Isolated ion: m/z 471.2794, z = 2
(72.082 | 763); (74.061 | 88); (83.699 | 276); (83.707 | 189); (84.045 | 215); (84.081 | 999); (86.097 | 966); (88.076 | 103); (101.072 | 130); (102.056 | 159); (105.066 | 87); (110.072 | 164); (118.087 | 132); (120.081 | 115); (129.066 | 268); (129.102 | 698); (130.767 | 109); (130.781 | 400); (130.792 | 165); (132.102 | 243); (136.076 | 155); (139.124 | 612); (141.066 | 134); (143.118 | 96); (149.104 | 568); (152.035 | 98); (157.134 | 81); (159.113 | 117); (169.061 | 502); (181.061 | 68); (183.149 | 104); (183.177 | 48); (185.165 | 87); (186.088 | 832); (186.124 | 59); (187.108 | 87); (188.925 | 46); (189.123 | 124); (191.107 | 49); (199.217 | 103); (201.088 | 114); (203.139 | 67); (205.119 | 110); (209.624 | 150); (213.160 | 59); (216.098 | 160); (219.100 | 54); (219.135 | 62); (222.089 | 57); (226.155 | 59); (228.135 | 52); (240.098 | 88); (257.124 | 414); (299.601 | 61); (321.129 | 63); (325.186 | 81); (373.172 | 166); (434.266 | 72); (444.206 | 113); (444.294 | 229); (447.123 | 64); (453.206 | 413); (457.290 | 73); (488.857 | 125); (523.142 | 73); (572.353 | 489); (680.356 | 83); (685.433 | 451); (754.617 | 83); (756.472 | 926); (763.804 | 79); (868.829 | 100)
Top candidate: GQALQRVGI
How sure: 99%
Also possible: nothing close
Modifications: none
Chemical formula: C40H72N14O12
Theoretical neutral mass: 940.5454 Da
Precursor mass error: -1.2 ppm
Measured neutral mass: 940.544 Da
Residues whose order the peaks leave open: G1-Q2, R6-V7
Peak annotations:
86.097 → imm. L/I
756.472 → y7
186.088 → b2
72.082 → imm. V
169.061 → b2-17
572.353 → y5
685.433 → y6
257.124 → b3
132.102 → y1
444.294 → y4
84.045 → imm. Q-17
101.072 → imm. Q
189.123 → y2
240.098 → b3-17

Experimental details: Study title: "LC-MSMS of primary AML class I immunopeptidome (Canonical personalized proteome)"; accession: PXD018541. Species sampled: Homo sapiens. Experimental condition: material: leukemic blasts; clinical group: acute myeloid leukemia; extract: MHC class I peptides. Note that the peptides were measured with no protease digestion. Note that the instrument was Q Exactive HF.